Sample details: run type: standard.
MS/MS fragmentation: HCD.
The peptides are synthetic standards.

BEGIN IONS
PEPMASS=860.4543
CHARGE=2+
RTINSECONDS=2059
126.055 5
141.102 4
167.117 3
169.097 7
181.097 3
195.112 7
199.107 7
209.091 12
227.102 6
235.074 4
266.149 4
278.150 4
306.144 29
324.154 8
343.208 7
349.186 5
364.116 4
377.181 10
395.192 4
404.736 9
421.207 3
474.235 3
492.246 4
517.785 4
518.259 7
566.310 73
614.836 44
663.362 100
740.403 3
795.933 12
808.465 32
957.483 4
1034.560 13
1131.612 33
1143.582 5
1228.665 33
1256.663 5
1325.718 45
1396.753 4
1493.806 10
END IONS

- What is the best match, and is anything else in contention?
  EPPAPPPPEPPTGLPAR (prob. 0.99)

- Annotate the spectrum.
  141.102 = internal-PA-CO | 167.117 = internal-PP-CO | 169.097 = internal-PA | 195.112 = internal-PP | 199.107 = a2 | 209.091 = b2-H2O | 227.102 = b2 | 266.149 = internal-PPA | 306.144 = b3-H2O | 324.154 = b3 | 343.208 = y3 | 377.181 = b4-H2O | 395.192 = b4 | 404.736 = y8++ | 421.207 = internal-PPPE | 474.235 = b5-H2O | 492.246 = b5 | 517.785 = y10++ | 518.259 = internal-PPPPE | 566.310 = y11++ | 614.836 = y12++ | 663.362 = y13++ | 795.933 = y16++ | 808.465 = y8 | 1034.560 = y10 | 1131.612 = y11 | 1228.665 = y12 | 1325.718 = y13 | 1396.753 = y14 | 1493.806 = y15

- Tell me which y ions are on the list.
  y3, y8, y10, y11, y12, y13, y14, y15 and y16.